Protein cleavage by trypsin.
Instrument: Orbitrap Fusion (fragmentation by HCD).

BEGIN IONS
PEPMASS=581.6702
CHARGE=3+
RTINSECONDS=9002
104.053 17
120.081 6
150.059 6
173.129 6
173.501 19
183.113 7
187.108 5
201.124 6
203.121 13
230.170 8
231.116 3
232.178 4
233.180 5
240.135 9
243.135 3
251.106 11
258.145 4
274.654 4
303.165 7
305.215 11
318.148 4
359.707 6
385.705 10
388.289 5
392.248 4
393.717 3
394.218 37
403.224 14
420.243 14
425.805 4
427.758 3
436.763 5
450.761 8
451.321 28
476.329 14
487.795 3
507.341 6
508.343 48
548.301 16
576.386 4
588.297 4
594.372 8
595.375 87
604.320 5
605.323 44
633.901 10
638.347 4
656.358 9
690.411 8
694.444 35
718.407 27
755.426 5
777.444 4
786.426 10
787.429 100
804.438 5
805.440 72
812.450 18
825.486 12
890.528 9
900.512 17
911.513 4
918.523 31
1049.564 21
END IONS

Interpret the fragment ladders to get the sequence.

The neutral mass is 1741.989 Da for the 3+ precursor at m/z 581.6702.

y series, read from the C-terminus, beginning at water plus a proton (19.018):
y1 451.321: +432.303 = K(+304.21)
y2 508.343: +57.022 = G
y3 595.375: +87.032 = S
y4 694.444: +99.069 = V
y5 825.486: +131.042 = M
Step from the last y ion to MH+: 917.51 = a stretch of undetermined residues

b ladder as read from the N-terminus, with a proton (1.007) as the base:
b1 420.243: +419.236 = D with the terminal +304.21
b2 548.301: +128.058 = Q
b3 605.323: +57.022 = G
b4 718.407: +113.084 = L/I
b5 805.440: +87.033 = S
b6 918.523: +113.083 = L/I
b7 1049.564: +131.041 = M

The matched sequence, [+304.2071]-DQGLSIMVSGK[+304.2071], has a theoretical mass of 1741.989 Da. These steps cannot tell L from I.

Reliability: confident, 99%
Fragment assignments:
104.053,imm(M)
173.129,LS-CO internal
183.113,LS-H2O internal
187.108,VS internal
201.124,LS internal
203.121,MV-CO internal
231.116,MV internal
240.135,GLS-H2O internal
258.145,GLS internal
305.215,intact tag
318.148,MVS internal
392.248,a1
420.243,b1
451.321,y1
508.343,y2
548.301,b2
588.297,b3-NH3
595.375,y3
605.323,b3
690.411,a4
694.444,y4
718.407,b4
777.444,a5
787.429,b5-H2O
805.440,b5
825.486,y5
890.528,a6
900.512,b6-H2O
918.523,b6
1049.564,b7